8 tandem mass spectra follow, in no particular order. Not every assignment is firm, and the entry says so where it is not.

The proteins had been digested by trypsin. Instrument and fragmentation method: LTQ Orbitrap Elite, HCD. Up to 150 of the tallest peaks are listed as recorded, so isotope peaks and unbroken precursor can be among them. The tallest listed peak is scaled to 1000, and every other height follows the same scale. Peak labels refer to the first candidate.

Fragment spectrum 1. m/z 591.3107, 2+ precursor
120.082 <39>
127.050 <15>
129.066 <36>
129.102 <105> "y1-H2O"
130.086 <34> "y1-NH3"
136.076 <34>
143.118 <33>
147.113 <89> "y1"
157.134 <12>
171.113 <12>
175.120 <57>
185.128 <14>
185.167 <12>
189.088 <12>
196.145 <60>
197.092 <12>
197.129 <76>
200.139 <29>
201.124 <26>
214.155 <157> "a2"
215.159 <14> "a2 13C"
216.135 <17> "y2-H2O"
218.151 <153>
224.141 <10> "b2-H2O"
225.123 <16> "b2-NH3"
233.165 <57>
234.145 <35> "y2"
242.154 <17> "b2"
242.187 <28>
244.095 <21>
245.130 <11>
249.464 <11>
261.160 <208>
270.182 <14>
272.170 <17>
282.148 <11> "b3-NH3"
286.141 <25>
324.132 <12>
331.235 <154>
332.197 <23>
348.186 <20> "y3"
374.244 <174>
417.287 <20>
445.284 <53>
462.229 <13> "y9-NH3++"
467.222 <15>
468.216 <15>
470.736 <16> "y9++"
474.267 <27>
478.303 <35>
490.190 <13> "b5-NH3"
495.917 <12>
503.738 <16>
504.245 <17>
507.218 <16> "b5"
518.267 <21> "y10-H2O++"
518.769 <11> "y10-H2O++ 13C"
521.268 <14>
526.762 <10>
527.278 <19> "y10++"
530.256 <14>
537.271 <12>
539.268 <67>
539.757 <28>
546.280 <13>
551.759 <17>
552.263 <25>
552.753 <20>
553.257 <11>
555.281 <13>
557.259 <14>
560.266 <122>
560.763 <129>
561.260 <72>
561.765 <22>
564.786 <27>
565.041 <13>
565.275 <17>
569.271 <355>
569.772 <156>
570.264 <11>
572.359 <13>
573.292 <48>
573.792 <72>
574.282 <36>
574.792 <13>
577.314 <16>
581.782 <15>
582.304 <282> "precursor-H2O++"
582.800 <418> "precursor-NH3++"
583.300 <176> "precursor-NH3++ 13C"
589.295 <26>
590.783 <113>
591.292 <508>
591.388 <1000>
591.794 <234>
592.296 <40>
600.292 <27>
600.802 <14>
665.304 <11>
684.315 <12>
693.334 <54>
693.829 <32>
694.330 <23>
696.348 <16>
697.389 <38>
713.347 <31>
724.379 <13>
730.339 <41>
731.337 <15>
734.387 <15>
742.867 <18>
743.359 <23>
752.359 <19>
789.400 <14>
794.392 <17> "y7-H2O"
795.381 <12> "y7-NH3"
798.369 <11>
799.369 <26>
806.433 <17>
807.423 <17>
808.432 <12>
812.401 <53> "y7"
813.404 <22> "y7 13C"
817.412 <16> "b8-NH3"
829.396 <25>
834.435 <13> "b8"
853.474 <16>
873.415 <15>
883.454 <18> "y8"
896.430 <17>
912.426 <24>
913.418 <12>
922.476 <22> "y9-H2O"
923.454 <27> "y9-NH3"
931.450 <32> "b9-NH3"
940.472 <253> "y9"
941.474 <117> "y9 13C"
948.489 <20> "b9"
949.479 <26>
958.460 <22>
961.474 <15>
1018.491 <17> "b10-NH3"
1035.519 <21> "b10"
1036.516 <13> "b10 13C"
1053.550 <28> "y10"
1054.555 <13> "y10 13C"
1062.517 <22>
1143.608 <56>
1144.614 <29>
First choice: QIGADLTINSK with a sodium ion in place of a proton (+21.982 Da) (unlocalised)
Match confidence: 0.90
Not ruled out: none close

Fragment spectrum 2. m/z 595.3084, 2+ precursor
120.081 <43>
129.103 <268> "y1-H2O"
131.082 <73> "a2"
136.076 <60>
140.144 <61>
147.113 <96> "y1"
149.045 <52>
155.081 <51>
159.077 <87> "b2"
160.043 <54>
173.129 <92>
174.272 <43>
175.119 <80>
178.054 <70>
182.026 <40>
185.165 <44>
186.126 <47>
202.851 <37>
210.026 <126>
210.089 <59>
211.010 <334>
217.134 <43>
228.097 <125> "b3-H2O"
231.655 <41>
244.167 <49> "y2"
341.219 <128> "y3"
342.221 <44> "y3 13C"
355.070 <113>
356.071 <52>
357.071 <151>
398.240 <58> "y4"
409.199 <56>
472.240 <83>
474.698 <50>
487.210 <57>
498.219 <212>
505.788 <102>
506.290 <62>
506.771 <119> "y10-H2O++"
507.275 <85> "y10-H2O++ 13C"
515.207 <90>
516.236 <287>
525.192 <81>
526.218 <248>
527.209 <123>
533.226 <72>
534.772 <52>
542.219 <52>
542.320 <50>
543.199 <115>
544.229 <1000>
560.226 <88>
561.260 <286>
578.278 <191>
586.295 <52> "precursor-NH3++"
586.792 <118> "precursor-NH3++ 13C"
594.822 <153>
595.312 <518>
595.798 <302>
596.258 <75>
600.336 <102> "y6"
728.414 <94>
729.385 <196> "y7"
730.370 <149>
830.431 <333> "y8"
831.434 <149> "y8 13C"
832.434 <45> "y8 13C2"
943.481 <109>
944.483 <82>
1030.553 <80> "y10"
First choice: ASSLTETTGPPK selected as M+1
Match confidence: 0.99
Not ruled out: none close
Order not fixed by the main ion series: A1-S2, S3-L4

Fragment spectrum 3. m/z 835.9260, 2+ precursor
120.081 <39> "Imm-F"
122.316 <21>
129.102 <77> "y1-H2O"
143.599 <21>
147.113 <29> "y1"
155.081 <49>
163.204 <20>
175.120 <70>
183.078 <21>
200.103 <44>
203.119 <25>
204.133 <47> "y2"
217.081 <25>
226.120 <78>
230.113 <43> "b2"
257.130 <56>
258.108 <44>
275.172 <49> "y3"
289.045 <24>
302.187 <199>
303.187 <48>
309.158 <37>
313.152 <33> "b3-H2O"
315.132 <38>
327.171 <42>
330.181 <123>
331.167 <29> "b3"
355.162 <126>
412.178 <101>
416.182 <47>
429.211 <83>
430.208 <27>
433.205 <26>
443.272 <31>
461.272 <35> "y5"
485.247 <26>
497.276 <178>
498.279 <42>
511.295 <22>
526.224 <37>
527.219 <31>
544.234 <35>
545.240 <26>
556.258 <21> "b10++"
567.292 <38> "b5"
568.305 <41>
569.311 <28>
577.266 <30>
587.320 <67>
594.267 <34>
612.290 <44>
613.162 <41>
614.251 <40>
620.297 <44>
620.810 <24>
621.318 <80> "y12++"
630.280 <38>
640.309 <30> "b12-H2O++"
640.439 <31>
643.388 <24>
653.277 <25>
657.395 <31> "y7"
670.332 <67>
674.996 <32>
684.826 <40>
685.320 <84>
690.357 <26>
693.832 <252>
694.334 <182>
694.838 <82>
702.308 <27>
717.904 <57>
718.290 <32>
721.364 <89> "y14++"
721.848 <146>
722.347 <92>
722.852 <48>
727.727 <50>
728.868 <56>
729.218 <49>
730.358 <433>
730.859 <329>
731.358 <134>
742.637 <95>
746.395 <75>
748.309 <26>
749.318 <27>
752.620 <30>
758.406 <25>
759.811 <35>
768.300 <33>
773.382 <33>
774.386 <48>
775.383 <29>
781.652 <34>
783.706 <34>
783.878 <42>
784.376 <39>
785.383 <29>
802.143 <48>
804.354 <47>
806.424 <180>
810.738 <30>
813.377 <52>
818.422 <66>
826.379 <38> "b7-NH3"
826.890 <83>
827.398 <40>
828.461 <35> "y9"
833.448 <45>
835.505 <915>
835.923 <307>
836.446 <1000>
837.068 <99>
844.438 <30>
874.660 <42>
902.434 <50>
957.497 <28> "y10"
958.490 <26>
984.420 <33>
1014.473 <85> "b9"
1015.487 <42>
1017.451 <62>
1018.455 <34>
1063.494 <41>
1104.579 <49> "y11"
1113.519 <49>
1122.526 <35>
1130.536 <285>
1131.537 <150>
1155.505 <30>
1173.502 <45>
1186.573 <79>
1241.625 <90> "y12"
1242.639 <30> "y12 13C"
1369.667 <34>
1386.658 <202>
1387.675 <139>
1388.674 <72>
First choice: TQTVHFQ[+0.9840]GNPVSVAGK
Match confidence: 0.90
Not ruled out: none close
Order not fixed by the main ion series: T1-Q2, G8-N9, S12-V13

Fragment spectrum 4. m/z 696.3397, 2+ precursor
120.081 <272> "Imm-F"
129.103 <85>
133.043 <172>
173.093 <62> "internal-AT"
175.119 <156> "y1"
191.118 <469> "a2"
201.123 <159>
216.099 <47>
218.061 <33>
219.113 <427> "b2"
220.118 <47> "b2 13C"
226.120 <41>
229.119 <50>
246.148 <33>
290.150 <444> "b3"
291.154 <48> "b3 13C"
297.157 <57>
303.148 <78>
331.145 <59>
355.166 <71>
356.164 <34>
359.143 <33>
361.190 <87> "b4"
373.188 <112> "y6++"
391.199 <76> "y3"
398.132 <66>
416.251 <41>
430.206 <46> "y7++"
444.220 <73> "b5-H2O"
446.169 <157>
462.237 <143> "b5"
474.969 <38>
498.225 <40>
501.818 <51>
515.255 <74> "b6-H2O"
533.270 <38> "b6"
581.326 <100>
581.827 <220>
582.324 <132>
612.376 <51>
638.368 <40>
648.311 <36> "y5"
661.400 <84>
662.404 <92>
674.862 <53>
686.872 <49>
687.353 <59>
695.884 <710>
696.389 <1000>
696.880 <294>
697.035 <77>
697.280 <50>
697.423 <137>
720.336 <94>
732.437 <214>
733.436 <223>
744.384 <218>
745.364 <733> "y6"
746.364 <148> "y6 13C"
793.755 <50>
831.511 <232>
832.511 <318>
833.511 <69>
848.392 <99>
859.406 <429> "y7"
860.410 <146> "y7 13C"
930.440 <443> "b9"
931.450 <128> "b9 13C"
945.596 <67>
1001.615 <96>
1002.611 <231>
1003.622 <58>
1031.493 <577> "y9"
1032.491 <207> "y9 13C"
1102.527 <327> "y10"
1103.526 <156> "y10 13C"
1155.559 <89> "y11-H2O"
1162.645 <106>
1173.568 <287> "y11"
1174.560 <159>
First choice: AFAATANPWASQ[+0.9840]R
Match confidence: 0.95
Not ruled out: none close
Order not fixed by the main ion series: A1-F2, S11-Q12

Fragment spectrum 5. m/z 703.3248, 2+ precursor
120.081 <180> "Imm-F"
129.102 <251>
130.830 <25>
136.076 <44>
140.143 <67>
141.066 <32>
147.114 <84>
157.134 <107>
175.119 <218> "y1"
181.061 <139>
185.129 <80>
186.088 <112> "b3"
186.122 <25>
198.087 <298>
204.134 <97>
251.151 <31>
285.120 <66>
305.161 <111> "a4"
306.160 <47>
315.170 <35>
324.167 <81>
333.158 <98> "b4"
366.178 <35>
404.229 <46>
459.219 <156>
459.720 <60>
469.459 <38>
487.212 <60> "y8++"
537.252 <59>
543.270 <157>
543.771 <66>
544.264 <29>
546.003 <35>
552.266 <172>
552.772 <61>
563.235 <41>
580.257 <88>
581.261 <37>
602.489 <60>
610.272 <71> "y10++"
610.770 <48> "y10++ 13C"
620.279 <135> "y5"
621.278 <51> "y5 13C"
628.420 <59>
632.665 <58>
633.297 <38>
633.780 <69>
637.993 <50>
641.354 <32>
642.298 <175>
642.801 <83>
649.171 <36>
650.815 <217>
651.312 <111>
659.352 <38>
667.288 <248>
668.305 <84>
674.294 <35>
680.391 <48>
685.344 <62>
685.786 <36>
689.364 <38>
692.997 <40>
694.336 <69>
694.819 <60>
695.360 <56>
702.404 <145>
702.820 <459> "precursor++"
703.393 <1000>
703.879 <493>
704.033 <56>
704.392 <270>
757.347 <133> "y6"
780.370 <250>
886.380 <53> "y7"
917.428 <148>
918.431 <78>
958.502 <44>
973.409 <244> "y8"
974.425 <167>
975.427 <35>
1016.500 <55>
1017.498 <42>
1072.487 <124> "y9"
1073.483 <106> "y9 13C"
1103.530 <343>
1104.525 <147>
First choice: GGAFVSEHGSWDR selected as M+1
Match confidence: 0.99
Not ruled out: none close
Order not fixed by the main ion series: G1-A3, G9-D12

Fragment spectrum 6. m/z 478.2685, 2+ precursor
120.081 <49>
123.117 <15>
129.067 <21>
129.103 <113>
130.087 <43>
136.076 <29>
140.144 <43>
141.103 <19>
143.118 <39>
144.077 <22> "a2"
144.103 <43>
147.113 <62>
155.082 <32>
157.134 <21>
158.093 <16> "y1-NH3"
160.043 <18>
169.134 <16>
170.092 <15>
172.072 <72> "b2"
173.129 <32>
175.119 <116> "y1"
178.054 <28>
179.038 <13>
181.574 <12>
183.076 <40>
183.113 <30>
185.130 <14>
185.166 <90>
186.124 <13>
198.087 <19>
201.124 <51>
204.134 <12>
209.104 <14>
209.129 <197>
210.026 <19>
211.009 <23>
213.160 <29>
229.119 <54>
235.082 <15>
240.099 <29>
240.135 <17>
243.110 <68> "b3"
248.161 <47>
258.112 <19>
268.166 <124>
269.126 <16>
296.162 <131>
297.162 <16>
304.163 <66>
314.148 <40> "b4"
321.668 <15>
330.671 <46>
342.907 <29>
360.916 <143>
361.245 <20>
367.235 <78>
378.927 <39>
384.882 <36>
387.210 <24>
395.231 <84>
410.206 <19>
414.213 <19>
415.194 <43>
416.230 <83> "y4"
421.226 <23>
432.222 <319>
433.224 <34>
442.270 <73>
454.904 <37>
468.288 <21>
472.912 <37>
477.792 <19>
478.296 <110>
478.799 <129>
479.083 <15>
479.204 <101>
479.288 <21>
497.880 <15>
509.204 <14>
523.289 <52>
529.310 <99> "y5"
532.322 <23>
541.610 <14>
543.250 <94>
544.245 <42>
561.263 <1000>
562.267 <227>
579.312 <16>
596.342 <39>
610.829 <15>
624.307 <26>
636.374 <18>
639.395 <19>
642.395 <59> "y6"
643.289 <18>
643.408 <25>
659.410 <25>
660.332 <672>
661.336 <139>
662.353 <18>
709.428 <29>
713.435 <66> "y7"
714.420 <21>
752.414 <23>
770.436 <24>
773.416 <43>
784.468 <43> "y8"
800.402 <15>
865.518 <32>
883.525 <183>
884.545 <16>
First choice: [+57.0215]-GGAALIGSPR
Match confidence: 0.35
Not ruled out: none close

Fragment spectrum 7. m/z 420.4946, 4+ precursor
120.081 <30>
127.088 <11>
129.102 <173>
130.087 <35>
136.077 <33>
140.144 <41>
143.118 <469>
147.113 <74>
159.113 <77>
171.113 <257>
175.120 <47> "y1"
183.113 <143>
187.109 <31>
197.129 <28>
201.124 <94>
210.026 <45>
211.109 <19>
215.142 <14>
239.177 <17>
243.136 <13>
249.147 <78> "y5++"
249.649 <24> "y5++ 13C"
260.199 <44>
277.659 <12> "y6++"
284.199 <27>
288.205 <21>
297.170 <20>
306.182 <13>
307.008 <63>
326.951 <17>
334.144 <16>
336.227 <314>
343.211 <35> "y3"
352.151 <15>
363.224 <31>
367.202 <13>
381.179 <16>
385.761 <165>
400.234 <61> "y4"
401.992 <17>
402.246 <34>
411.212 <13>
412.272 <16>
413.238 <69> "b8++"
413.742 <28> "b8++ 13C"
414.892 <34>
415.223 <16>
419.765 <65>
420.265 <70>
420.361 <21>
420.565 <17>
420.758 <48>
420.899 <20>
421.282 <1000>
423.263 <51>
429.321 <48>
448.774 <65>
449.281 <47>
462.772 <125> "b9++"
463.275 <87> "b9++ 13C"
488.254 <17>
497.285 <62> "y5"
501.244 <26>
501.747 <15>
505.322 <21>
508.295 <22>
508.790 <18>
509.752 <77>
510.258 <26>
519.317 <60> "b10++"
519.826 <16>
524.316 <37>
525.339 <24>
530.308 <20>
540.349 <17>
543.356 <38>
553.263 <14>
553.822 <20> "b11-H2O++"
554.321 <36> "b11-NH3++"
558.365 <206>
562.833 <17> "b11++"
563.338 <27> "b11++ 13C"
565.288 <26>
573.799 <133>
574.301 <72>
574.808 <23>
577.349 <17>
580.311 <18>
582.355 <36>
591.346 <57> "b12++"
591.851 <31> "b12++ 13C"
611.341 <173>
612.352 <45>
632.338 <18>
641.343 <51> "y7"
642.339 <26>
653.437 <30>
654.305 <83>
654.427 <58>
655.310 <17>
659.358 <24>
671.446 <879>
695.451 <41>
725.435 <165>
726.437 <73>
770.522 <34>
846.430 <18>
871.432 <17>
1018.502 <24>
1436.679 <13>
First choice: TRRPVSGAVLSGPGPAR selected as M+1
Match confidence: 0.90
Not ruled out: none close
Order not fixed by the main ion series: T1-A8, P15-A16

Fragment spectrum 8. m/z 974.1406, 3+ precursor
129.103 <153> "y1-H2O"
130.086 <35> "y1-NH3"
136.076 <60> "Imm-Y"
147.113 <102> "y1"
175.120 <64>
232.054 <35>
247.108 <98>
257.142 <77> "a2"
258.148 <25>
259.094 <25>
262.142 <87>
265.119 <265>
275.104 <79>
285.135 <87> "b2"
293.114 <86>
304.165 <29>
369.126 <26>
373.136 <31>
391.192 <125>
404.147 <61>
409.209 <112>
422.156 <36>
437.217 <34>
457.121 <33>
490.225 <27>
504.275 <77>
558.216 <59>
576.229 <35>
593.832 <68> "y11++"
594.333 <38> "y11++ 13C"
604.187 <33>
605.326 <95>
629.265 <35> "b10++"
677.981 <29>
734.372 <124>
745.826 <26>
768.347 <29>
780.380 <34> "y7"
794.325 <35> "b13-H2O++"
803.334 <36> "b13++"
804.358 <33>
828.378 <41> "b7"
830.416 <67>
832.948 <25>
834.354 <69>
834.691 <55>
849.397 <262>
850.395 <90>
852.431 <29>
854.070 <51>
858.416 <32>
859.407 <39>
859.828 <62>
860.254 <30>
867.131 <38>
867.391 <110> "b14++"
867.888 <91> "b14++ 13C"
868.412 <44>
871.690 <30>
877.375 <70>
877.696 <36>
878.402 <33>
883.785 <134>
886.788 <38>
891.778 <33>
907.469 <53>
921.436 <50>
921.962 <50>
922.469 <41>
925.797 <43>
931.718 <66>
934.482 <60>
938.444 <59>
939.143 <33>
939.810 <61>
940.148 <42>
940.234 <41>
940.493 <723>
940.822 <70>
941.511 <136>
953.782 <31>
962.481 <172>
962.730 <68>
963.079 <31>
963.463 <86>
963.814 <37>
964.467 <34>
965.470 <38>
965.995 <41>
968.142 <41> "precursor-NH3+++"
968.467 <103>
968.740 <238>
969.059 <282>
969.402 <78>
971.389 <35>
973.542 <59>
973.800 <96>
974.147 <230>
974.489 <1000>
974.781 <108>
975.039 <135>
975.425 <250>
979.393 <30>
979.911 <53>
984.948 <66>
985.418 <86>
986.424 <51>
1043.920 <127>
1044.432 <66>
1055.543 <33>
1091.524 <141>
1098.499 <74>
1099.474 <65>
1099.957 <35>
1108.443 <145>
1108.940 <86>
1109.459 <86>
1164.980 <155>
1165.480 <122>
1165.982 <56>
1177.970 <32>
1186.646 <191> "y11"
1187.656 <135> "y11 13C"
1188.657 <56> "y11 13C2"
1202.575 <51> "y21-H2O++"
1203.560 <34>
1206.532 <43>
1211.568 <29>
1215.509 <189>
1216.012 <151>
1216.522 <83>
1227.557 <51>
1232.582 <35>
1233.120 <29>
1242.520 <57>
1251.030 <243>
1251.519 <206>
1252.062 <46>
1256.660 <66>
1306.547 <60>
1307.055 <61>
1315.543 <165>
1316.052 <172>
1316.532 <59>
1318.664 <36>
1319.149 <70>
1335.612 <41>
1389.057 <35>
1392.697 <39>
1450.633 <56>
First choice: HFVNSNEYHENFSKPPVIC[+57.0215]LSVSSK selected as M+1
Match confidence: 0.55
Not ruled out: none close